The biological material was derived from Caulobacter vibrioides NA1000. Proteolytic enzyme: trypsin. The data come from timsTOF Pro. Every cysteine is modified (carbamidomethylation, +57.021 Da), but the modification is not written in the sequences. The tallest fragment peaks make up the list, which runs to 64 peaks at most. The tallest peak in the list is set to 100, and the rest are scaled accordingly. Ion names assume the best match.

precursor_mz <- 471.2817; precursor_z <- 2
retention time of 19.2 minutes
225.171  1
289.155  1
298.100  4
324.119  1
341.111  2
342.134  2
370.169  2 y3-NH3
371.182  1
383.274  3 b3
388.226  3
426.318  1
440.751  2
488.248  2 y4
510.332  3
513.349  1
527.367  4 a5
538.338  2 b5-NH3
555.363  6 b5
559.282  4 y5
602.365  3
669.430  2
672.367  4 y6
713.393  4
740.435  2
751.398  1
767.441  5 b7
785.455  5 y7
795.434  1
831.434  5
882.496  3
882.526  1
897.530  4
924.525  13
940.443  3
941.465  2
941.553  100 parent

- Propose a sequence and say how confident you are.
  RLLATPDR
Posterior probability: 0.99

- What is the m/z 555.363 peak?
  That's b5 at m/z 555.363, in other words the first 5 residues (RLLAT), charge 1+.

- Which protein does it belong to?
  23S rRNA Gm2251 methyltransferase (CCNA_01297, A0A0H3C674), residues 61 to 68.

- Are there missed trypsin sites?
  missed=1; after R1.

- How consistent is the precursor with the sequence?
  The computed m/z is 471.2800; the error is therefore +3.6 ppm.